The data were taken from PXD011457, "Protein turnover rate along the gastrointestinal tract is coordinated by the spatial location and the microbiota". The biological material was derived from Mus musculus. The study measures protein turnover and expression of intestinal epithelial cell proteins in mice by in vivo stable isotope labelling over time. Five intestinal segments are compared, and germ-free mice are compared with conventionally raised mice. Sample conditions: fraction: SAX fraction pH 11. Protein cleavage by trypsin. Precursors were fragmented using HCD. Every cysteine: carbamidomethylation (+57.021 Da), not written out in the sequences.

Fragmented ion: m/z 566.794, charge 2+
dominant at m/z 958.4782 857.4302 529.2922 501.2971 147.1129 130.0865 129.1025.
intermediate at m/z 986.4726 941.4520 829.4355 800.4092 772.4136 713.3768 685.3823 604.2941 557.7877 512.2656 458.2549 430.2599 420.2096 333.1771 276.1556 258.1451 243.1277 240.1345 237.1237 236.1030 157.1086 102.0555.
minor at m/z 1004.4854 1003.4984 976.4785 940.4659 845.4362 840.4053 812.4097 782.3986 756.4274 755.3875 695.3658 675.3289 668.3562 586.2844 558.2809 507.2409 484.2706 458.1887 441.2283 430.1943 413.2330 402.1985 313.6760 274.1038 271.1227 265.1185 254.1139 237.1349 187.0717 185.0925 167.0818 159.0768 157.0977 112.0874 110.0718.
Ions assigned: 102.0555 is imm(E), 112.0874 is imm(R-NH3), 129.1025 is y1-H2O, 130.0865 is y1-NH3, 147.1129 is y1, 157.0977 is internal-PS-CO, 159.0768 is internal-GE-CO, 167.0818 is internal-PS-H2O, 185.0925 is internal-PS, 187.0717 is internal-GE, 258.1451 is y2-H2O, 271.1227 is b2-NH3, 274.1038 is internal-SGE, 276.1556 is y2, 313.6760 is b6^2, 333.1771 is y3, 402.1985 is y4-H2O, 420.2096 is y4, 430.2599 is a4, 441.2283 is b4-NH3, 458.1887 is internal-PSSGE, 458.2549 is b4, 501.2971 is a5, 507.2409 is y5, 512.2656 is b5-NH3, 529.2922 is b5, 557.7877 is prec-H2O^2, 558.2809 is prec-NH3^2, 586.2844 is y6-H2O, 604.2941 is y6, 675.3289 is y7, 685.3823 is a7, 695.3658 is b7-H2O, 713.3768 is b7, 772.4136 is a8, 782.3986 is b8-H2O, 800.4092 is b8, 829.4355 is a9, 840.4053 is b9-NH3, 845.4362 is y9, 857.4302 is b9, 958.4782 is a10, 976.4785 is y10, 986.4726 is b10
Plausible peptides:
  RMGLAPSSGEK, 0.99
Formula: C46H81N15O16S
Calculated mass: 1131.5706 Da
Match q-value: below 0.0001
From protein: E3 ubiquitin-protein ligase DTX3L (Dtx3l, Q3UIR3)
Protein positions: 513-523
Order not fixed by the main ion series: G3-L4